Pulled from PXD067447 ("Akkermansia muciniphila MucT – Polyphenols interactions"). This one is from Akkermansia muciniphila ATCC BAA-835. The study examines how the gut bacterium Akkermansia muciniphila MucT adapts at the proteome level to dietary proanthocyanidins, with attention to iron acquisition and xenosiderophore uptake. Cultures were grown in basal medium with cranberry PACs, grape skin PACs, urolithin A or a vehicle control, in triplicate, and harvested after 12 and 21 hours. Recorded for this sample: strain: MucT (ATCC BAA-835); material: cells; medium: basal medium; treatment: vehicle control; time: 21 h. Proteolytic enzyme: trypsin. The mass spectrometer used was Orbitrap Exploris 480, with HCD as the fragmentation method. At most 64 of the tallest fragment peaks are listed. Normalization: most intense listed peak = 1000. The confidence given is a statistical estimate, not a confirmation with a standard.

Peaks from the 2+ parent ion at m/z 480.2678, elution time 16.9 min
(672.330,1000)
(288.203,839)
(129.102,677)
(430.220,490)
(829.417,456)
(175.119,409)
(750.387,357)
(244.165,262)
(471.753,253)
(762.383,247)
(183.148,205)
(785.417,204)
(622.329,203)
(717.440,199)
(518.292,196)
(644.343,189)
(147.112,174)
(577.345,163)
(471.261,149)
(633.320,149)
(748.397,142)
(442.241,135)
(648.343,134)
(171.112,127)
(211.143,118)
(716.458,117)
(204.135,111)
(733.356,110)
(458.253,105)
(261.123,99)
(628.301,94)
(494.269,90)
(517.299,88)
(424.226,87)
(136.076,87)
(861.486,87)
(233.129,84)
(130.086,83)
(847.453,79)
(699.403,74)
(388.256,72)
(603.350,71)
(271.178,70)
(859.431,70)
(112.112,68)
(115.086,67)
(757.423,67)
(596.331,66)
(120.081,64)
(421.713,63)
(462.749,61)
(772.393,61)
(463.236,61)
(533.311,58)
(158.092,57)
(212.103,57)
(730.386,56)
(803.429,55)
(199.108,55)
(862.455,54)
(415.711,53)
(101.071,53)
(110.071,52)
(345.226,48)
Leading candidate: IGRDTEIR
Confidence in the match: 98%
PTMs: none
Calculated monoisotopic mass: 958.5196 Da
Precursor mass error: +1.5 ppm
Explained intensity: 41%
Cleavages seen: 5 of 7
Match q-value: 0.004
Protein match: Chaperone protein ClpB (clpB, B2UQD4)
Protein positions: 180-187
Species: Akkermansia muciniphila
Order not fixed by the main ion series: I1-G2, T5-E6
Assigned peaks:
672.330,b6+
288.203,y2+
829.417,y7-NH3+
175.119,y1+
471.753,parent-NH3++
785.417,b7+
518.292,y4+
471.261,parent-H2O++
633.320,y5+
442.241,b4+
171.112,b2+
424.226,b4-H2O+
271.178,y2-NH3+
757.423,a7+
772.393,y6-NH3+
158.092,y1-NH3+